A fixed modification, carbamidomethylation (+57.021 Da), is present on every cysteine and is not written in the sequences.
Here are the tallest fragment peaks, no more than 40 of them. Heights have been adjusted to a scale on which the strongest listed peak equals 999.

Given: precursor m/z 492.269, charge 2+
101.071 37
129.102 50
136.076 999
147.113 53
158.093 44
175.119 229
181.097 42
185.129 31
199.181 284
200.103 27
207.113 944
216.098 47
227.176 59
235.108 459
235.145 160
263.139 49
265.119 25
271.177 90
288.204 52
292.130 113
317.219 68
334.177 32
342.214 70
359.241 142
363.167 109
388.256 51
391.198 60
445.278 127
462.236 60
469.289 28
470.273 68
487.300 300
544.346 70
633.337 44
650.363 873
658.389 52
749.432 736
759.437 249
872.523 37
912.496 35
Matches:
  AYVYQAIR - very strong
Mods: none
Chemical formula: C46H70N12O12
Monoisotopic mass: 982.5236 Da
Matched intensity: 83%
Cleavages seen: 7 of 7
Source protein: Phosphoribosylformylglycinamidine synthase (purL, D5RA32)
Taxon: Fusobacterium nucleatum
Neutral mass: 982.523 Da
Residues whose order the peaks leave open: none
Peak assignments:
- 136.08: immonium Y
- 207.11: a2
- 650.36: y5
- 749.43: y6
- 235.11: b2
- 487.30: y4
- 175.12: y1
- 235.15: YV-CO internal
- 359.24: y3
- 292.13: YQ internal
- 363.17: YQA internal
- 271.18: y2-NH3
- 342.21: y3-NH3
- 470.27: y4-NH3
- 462.24: VYQA internal
- 391.20: VYQ internal
- 288.20: y2
- 263.14: YV internal
- 633.34: y5-NH3
- 158.09: y1-NH3
- 101.07: immonium Q
- 912.50: y7
- 334.18: b3
- 185.13: AI internal
- 469.29: y4-H2O
- 200.10: QA internal

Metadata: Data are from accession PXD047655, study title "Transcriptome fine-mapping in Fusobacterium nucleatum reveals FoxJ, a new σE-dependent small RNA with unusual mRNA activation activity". Species of origin: Fusobacterium nucleatum subsp. nucleatum ATCC 23726. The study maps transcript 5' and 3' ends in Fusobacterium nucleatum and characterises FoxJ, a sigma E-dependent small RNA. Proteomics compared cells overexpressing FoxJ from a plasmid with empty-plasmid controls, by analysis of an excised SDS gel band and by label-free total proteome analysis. Experimental condition: strain: ATCC 23726; material: cells; genome: NZ_CP028109.1. Digestion of the proteins employed trypsin. MS/MS on Orbitrap Fusion, fragmentation by HCD.